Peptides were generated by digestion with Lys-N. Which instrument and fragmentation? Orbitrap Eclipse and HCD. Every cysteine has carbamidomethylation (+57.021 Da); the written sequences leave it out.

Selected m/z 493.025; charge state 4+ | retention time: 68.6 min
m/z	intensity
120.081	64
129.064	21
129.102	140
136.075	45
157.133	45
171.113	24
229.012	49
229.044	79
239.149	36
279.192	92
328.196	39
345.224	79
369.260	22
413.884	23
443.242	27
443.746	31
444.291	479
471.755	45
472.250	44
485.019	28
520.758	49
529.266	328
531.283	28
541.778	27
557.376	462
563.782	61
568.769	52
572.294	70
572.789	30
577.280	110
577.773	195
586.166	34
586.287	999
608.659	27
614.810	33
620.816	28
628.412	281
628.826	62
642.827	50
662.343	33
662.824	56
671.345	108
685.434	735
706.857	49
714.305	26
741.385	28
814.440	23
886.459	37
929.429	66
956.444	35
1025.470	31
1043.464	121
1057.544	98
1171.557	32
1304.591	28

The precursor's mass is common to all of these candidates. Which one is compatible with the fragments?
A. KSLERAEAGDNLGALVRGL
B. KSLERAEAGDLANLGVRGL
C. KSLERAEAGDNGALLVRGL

The answer is A, KSLERAEAGDNLGALVRGL. Count the b and y ions that match: 15 for A, 7 for B and 13 for C.

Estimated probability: 0.99
Peak annotations: 345.22 -> y3 | 444.29 -> y4 | 557.38 -> y5 | 279.19 -> y5^2 | 628.41 -> y6 | 685.43 -> y7 | 814.44 -> b7 | 443.24 -> b8^2 | 471.76 -> b9^2 | 529.27 -> b10^2 | 1171.56 -> b11 | 586.29 -> b11^2 | 642.83 -> b12^2 | 671.35 -> b13^2 | 706.86 -> b14^2 | 171.11 -> y2-H2O | 328.20 -> y3-NH3 | 520.76 -> b10-NH3^2 | 577.28 -> b11-H2O^2 | 577.77 -> b11-NH3^2 | 662.82 -> b13-NH3^2 | 129.06 -> int(AG) | 369.26 -> int(LVR) | 443.75 -> b8^2 13C